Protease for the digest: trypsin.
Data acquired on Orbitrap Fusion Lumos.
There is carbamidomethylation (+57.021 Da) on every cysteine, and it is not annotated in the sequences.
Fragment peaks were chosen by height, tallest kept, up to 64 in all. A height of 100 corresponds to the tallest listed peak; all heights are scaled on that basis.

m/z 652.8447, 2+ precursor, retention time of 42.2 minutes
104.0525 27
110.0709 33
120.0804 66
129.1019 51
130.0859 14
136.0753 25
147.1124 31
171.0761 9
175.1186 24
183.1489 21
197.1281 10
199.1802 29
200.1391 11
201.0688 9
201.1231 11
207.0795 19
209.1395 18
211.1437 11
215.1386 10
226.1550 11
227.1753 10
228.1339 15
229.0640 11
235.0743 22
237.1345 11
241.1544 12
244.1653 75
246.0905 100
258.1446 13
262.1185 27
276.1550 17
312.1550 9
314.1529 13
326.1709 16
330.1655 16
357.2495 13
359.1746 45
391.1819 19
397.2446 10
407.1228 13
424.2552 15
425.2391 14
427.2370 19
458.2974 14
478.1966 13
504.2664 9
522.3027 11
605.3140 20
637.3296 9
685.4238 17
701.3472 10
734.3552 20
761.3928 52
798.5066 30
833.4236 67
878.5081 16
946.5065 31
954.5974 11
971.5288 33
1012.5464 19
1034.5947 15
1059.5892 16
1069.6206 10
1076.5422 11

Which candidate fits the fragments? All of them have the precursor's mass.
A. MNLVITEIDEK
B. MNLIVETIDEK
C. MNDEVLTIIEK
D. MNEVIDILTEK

Answer: B (MNLIVETIDEK). Count of matched b and y ions: 9 for A, 11 for B, 4 for C and 4 for D.

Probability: 99%
Peak identities: {"246.09": "b2", "833.42": "y7", "129.10": "y1-H2O", "359.17": "b3", "147.11": "y1", "946.51": "y8", "104.05": "imm M", "734.36": "y6", "605.31": "y5", "391.18": "y3", "276.16": "y2", "1059.59": "y9", "330.17": "int(VET)", "130.09": "y1-NH3", "258.14": "y2-H2O", "229.06": "b2-NH3", "312.16": "int(VET-H2O)", "504.27": "y4"}